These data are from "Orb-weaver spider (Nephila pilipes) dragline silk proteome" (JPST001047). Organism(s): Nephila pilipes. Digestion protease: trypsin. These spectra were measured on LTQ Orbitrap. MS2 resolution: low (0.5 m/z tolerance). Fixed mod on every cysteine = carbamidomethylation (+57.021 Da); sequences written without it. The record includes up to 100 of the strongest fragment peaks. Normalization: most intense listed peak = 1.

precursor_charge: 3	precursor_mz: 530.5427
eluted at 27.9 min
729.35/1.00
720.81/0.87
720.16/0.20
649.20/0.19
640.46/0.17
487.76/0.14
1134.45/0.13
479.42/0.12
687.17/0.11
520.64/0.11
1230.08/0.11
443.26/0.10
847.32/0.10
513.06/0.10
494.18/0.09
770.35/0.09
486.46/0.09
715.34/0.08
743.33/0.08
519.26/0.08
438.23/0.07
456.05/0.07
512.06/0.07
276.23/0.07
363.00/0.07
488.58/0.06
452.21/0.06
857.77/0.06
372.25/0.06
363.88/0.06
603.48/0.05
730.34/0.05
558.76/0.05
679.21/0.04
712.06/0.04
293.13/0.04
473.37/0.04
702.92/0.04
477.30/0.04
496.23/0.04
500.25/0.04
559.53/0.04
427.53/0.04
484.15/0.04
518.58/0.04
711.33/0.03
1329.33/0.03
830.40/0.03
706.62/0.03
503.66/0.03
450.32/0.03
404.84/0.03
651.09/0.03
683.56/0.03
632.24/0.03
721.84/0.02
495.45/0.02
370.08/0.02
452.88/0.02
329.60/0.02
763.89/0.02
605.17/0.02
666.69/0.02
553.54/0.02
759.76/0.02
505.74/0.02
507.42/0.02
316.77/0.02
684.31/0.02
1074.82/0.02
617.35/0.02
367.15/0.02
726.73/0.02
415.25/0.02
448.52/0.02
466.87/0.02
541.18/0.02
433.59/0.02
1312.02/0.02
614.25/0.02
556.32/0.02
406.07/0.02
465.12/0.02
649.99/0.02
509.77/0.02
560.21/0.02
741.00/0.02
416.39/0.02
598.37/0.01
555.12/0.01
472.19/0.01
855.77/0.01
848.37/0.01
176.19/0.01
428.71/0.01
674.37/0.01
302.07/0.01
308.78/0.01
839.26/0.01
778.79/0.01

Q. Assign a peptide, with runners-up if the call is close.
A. {"KVTDNGQCACYCN": "99%"}

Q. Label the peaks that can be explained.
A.
ion	m/z
y2	293.13
y3	456.05
y5	687.17
y6	847.32
b7	743.33
b7^2+	372.25
b8^2+	452.21
b9^2+	487.76
b10	1134.45
b11^2+	649.20
b12^2+	729.35
b8-H2O^2+	443.26
b11-H2O^2+	640.46
b12-H2O^2+	720.16
a7	715.34
y6 M+1	848.37

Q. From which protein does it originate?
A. Spider silk-constituting element SpiCE-NMa2A1 (SpiCE-NMa2A1, A0A8X6UPN3), residues 115 to 127.